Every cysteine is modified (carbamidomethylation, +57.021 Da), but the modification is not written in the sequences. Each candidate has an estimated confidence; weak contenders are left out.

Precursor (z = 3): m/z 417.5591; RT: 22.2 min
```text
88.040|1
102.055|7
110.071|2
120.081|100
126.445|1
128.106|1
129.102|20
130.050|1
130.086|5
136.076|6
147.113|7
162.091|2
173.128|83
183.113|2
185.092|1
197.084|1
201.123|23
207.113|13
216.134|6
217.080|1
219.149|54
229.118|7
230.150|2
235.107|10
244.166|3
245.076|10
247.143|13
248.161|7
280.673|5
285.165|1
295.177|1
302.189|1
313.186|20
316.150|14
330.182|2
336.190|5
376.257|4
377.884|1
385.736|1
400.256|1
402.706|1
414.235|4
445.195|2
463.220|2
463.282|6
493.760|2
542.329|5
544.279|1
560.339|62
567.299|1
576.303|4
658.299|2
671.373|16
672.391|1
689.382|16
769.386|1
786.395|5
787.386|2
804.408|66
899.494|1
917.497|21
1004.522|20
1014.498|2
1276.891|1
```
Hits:
1. VFSLDEPSKTK | 0.99
Chemical formula: C56H91N13O19
Bond coverage: 10 of 10
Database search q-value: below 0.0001
Protein: Guanine nucleotide-exchange factor SEC12 (SMACR_06448, A0A8S8ZIM4)
Precursor neutral mass: 1249.655 Da
Stretches of unproven order: none
Interpreted peaks: {"D immonium": 88.040, "E immonium": 102.055, "F immonium": 120.081, "y1-H2O": 129.102, "y1-NH3": 130.086, "y1": 147.113, "internal SL-CO": 173.128, "internal SL-H2O": 183.113, "internal PS": 185.092, "internal SL": 201.123, "internal FS-CO": 207.113, "internal SK": 216.134, "internal DE-CO": 217.080, "a2": 219.149, "internal LD": 229.118, "y2-H2O": 230.150, "internal FS": 235.107, "internal DE": 245.076, "b2": 247.143, "y2": 248.161, "y5^2": 280.673, "internal PSK-H2O": 295.177, "internal PSK": 313.186, "internal SLD": 316.150, "y6-H2O^2": 336.190, "y3": 376.257, "y7^2": 402.706, "internal PSKT": 414.235, "internal SLDE": 445.195, "internal FSLD": 463.220, "y4": 463.282, "y9-H2O^2": 493.760, "y5-H2O": 542.329, "b5-H2O": 544.279, "y5": 560.339, "y10-H2O^2": 567.299, "y10^2": 576.303, "y6-H2O": 671.373, "y6": 689.382, "y7-H2O": 786.395, "y7-NH3": 787.386, "y7": 804.408, "y8-H2O": 899.494, "y8": 917.497, "y9": 1004.522}

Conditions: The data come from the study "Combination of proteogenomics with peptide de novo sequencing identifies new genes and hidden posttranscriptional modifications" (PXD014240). Organism(s): Sordaria macrospora. Experimental condition: strain: R19027 (wild type); genotype: wild type; genome: PRJNA391581; material: mycelium; time: 7 days; medium: BMM liquid medium; method: trypsin digestion, pH 8. Digest: trypsin.